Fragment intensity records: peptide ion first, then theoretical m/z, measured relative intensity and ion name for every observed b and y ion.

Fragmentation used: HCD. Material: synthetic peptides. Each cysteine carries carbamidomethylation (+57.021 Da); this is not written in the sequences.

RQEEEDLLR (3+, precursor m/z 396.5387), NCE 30
[175.119, 999] y1|[285.167, 666] b2|[288.203, 911] y2|[401.287, 728] y3|[414.210, 775] b3|[516.314, 901] y4|[543.252, 642] b4|[645.357, 411] y5|[672.295, 119] b5|[787.322, 296] b6

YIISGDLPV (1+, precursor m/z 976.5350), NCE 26
[215.139, 331] y2|[277.155, 171] b2|[328.223, 46] y3|[390.239, 139] b3|[477.271, 59] b4|[587.304, 70] y6|[649.319, 999] b6|[700.388, 50] y7|[762.403, 559] b7|[859.456, 25] b8

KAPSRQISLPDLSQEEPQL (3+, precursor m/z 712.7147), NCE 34
[132.102, 98] y1|[200.139, 70] b2|[260.160, 172] y2|[357.213, 999] y3|[434.754, 27] b8++|[491.296, 63] b9++|[539.822, 11] b10++|[540.325, 42] b5|[597.336, 265] b11++|[653.878, 177] b12++
[668.384, 26] b6|[697.394, 115] b13++|[761.423, 119] b14++|[781.468, 75] b7|[825.944, 158] b15++|[868.500, 57] b8|[876.960, 45] y15++|[890.465, 160] b16++|[981.584, 251] b9|[1193.664, 89] b11
[1306.748, 26] b12|[1393.780, 13] b13